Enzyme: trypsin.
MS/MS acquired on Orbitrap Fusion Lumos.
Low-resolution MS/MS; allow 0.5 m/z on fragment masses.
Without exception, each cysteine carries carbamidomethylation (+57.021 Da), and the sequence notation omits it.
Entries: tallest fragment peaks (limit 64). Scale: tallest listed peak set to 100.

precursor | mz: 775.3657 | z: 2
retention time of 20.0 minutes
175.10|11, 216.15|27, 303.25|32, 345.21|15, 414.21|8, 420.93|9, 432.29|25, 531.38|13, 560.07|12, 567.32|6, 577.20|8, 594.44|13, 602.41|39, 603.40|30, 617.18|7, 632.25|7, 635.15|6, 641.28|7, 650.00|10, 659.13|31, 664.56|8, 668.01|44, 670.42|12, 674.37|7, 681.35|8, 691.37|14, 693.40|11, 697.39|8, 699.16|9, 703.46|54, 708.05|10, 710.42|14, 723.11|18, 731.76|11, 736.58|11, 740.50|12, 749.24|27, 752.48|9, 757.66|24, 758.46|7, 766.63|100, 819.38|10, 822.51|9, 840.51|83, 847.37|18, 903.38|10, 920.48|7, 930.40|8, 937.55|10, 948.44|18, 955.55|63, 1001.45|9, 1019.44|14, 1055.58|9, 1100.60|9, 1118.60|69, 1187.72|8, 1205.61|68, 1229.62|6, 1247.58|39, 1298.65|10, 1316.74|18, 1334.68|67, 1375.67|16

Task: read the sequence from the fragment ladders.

The neutral mass of the precursor (m/z 775.3657, 2+) is 1548.717 Da.

y ions, from the C-terminus, starting at water plus a proton (19.018):
y1 175.10: +156.08 = R
y2 303.25: +128.15 = K/Q
y4 531.38: +228.13 = possibly D + L/I, or E + V, or M + P, or N + N (order not shown)
y5 602.41: +71.03 = A
y6 703.46: +101.05 = T
y7 840.51: +137.05 = H
y8 955.55: +115.04 = D
y9 1118.60: +163.05 = Y
y10 1205.61: +87.01 = S
y11 1334.68: +129.07 = E
From the last y ion up to MH+: 215.04 = possibly K/Q + S, or N + T (order not shown)

b series, reading in from the N-terminus, initial value a proton (1.007):
b2 216.15: +215.14 = possibly K/Q + S, or N + T (order not shown)
b3 345.21: +129.06 = E
b ion 710.42: +365.21 = a gap, not read here
b ion 847.37: +136.95 = H
b ion 948.44: +101.07 = T
b ion 1019.44: +71.00 = A
b ion 1247.58: +228.14 = possibly D + L/I, or E + V, or M + P, or N + N (order not shown)
b ion 1375.67: +128.09 = K/Q
(MH+ - H2O) less the final b ion: 156.04 = R

That gives <215.14>ESYDHTA<228.14>(K/Q)R; these steps do not settle the rest.

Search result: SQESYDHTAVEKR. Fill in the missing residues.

215.14: SQ, 215.091 by calculation
228.14: VE, 228.111 by calculation
The whole peptide comes to 1548.717 Da, against 1548.717 measured.

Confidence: 99%
Fragment ions: 175.10: y(1); 216.15: b(2); 303.25: y(2); 345.21: b(3); 414.21: b(4)-H2O; 420.93: y(7)^2; 432.29: y(3) or b(4); 531.38: y(4); 560.07: y(9)^2 or b(10)^2; 567.32: a(5); 577.20: b(5)-H2O; 594.44: y(10)-H2O^2; 602.41: y(5); 668.01: y(11)^2; 703.46: y(6); 710.42: b(6); 766.63: precursor-H2O^2; 819.38: a(7); 822.51: y(7)-H2O; 840.51: y(7); 847.37: b(7); 920.48: a(8); 930.40: b(8)-H2O; 937.55: y(8)-H2O; 948.44: b(8); 955.55: y(8); 1001.45: b(9)-H2O; 1019.44: b(9); 1100.60: y(9)-H2O or b(10)-H2O; 1118.60: y(9); 1187.72: y(10)-H2O; 1205.61: y(10); 1229.62: b(11)-H2O; 1247.58: b(11); 1316.74: y(11)-H2O; 1334.68: y(11); 1375.67: b(12)